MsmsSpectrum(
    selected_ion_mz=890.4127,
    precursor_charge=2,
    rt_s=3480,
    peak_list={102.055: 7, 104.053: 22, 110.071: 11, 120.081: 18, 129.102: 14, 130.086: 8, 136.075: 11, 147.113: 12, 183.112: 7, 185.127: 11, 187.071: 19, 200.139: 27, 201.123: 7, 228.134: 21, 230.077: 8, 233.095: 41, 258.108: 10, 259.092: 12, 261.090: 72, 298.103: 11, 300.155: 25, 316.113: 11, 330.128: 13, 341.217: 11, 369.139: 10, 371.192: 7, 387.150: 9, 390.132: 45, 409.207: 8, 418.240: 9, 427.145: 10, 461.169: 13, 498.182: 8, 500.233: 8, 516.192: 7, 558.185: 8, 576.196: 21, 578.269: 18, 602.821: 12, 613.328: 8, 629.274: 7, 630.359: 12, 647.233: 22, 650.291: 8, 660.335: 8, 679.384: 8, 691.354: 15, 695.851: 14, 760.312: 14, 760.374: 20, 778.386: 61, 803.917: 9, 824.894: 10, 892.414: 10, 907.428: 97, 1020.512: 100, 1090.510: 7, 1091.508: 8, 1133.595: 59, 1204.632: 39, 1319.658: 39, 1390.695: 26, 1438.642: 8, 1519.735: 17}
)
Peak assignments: 102.055 immonium E; 104.053 immonium M; 129.102 y1-H2O; 130.086 y1-NH3; 147.113 y1; 183.112 int. SL-H2O; 185.127 int. AL; 187.071 int. AD; 201.123 int. SL; 233.095 a2; 258.108 int. ADA; 259.092 int. EE; 261.090 b2; 298.103 int. EAD-H2O; 300.155 int. DAL; 316.113 int. EAD; 330.128 int. EEA; 371.192 int. ADAL; 387.150 int. EADA; 390.132 b3; 418.240 y3; 461.169 b4; 558.185 b5-H2O; 576.196 b5; 578.269 y4; 602.821 y10^2; 647.233 b6; 660.335 y11^2; 691.354 y5; 695.851 y12^2; 760.312 b7; 760.374 y13^2; 778.386 y6; 824.894 y14^2; 907.428 y7; 1020.512 y8; 1133.595 y9; 1204.632 y10; 1319.658 y11; 1390.695 y12; 1519.735 y13
Putative peptide: MEEADALIESLC[Carbamidomethyl]RDK 0.99
PTMs: carbamidomethylation on C12
Theoretical neutral mass: 1778.8179 Da
Intensity explained: 80%

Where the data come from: Sampled organism(s): Homo sapiens. Sample details: strain: HEK293; material: cells; extract: total proteome; method: SILAC labelling; fraction: 01. Proteins were subjected to digestion with trypsin. Fragmentation = HCD.